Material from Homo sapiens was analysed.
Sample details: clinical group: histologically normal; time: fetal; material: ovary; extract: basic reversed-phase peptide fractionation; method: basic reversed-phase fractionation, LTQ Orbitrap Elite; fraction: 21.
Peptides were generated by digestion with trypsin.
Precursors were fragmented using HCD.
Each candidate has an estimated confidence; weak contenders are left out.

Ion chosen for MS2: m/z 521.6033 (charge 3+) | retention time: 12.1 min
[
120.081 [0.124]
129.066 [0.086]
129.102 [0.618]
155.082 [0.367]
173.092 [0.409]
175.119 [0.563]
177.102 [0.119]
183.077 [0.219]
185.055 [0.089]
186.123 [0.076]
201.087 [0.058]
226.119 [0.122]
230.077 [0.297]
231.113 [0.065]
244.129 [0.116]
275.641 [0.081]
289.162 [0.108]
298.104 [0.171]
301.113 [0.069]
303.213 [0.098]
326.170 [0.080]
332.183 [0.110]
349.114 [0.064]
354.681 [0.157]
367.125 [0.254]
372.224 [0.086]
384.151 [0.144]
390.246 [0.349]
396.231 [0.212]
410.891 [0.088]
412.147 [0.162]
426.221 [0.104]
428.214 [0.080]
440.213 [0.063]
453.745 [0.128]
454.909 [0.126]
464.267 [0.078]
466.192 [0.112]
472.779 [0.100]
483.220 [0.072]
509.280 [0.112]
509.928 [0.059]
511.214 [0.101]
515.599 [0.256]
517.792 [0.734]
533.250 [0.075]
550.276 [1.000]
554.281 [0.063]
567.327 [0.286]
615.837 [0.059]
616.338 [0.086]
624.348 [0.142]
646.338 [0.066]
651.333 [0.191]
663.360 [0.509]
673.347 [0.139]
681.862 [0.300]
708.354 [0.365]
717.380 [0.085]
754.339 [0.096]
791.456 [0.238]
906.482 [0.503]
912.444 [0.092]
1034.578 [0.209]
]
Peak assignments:
m/z 175.12: y1
m/z 303.21: y2
m/z 390.25: y3
m/z 550.28: y4
m/z 275.64: y4²⁺
m/z 663.36: y5
m/z 332.18: y5²⁺
m/z 791.46: y6
m/z 396.23: y6²⁺
m/z 906.48: y7
m/z 453.75: y7²⁺
m/z 1034.58: y8
m/z 517.79: y8²⁺
m/z 567.33: y9²⁺
m/z 624.35: y10²⁺
m/z 681.86: y11²⁺
m/z 454.91: y11³⁺
m/z 717.38: y12²⁺
m/z 201.09: b2
m/z 533.25: y4-NH3
m/z 646.34: y5-NH3
m/z 509.28: y8-NH3²⁺
m/z 615.84: y10-NH3²⁺
m/z 673.35: y11-NH3²⁺
m/z 183.08: b2-H2O
m/z 298.10: b3-H2O
m/z 412.15: b4-H2O
m/z 511.21: b5-H2O
m/z 754.34: b7-H2O
m/z 173.09: a2
m/z 515.60: p-H2O³⁺
m/z 230.08: DN internal
m/z 244.13: KD internal
m/z 301.11: ADN internal
m/z 372.22: KDK internal
m/z 616.34: y10-NH3²⁺ isotope
Candidates, best first: {"EADNVKDKLC[Carbamidomethyl]SKR": "99%"}
Formula: C63H111N21O23S | Theoretical neutral mass: 1561.7882 Da | Precursor mass error: -0.1 ppm | Backbone bonds with an ion: 12 of 12 | Protein's organism: Homo sapiens